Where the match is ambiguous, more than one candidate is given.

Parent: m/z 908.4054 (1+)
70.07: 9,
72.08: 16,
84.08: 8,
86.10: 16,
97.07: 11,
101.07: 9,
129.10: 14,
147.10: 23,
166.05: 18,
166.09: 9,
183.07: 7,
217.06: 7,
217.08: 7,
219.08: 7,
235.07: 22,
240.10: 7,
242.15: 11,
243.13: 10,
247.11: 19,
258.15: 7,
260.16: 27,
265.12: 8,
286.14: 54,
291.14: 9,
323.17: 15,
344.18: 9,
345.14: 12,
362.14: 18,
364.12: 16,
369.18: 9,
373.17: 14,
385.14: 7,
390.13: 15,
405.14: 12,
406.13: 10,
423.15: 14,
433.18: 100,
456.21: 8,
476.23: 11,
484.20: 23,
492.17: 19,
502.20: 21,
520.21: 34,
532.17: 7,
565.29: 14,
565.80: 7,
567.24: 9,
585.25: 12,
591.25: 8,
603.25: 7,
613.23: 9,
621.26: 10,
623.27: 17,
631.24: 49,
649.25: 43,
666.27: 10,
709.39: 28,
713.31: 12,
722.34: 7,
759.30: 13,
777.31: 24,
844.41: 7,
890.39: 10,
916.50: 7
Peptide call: ADVM[Oxidation]SEQL, 99%
Modifications: oxidation on M4; Calculated monoisotopic mass: 907.3957 Da; Bond coverage: 6 of 7; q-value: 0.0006; Protein: Serine/threonine-protein kinase RIO3 (RIOK3, O14730); Taxon: Homo sapiens; Order taken from the database: A1-D2
Assignments: 72.08 -> imm(V) | 86.10 -> imm(L/I) | 101.07 -> imm(Q) | 217.06 -> M[Oxidation]S-H2O internal | 217.08 -> SE internal | 235.07 -> M[Oxidation]S internal | 242.15 -> y2-H2O | 247.11 -> VM[Oxidation] internal | 258.15 -> a3 | 260.16 -> y2 | 286.14 -> b3 | 345.14 -> SEQ internal | 362.14 -> DVM[Oxidation] internal | 364.12 -> M[Oxidation]SE internal | 369.18 -> b4-CH4SO | 433.18 -> b4 | 456.21 -> b5-CH4SO | 476.23 -> y4 | 502.20 -> b5-H2O | 520.21 -> b5 | 585.25 -> b6-CH4SO | 621.26 -> a6 | 623.27 -> y5 | 631.24 -> b6-H2O | 649.25 -> b6 | 713.31 -> b7-CH4SO | 722.34 -> y6 | 759.30 -> b7-H2O | 777.31 -> b7 | 844.41 -> precursor-CH4SO | 890.39 -> precursor-H2O

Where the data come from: Origin (species): Homo sapiens. Conditions of this sample: strain: HMy2.C1R transfected with HLA-B*40:02; material: B lymphoblastoid cells; extract: HLA class I-bound peptides (W6/32 immunoaffinity, acid elution). Protease: none. The spectra come from Q Exactive, and fragmentation was by HCD.